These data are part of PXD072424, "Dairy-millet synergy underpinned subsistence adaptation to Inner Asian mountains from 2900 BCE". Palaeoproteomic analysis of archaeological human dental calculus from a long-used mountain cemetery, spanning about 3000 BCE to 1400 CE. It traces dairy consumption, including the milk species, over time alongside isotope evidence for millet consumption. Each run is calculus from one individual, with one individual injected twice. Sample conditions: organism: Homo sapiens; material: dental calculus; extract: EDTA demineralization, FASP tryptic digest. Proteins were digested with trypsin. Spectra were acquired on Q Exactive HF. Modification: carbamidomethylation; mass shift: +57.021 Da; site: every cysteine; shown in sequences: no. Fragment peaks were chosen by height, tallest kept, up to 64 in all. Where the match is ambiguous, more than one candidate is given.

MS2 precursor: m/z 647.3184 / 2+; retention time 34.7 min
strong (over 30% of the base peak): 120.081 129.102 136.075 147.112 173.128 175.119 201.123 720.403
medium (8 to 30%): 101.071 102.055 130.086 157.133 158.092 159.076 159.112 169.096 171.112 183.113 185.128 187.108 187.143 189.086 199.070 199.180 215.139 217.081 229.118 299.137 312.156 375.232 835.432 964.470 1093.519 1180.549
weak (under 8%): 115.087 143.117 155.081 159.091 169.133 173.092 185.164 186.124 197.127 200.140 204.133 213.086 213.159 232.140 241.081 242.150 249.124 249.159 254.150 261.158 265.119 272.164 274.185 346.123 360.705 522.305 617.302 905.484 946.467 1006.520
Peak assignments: 175.12 is y1; 274.19 is y2; 375.23 is y3; 522.31 is y4; 720.40 is y6; 360.71 is y6++; 835.43 is y7; 964.47 is y8; 1093.52 is y9; 1180.55 is y10; 201.12 is b2; 158.09 is y1-NH3; 946.47 is y8-H2O; 183.11 is b2-H2O; 312.16 is b3-H2O; 173.13 is a2; 189.09 is internal-SE-CO; 199.07 is internal-SE-H2O; 213.09 is internal-DP; 217.08 is internal-SE; 249.12 is internal-TF; 346.12 is internal-SEE; 102.06 is imm(E); 120.08 is imm(F)
Assignment: LSEEDPTFTVR
Confidence: confident
Other contenders: nothing close
Chemical formula: C56H88N14O21
Calculated mass: 1292.6248 Da
Matched intensity: 53%
Residues whose order the peaks leave open: P6-T7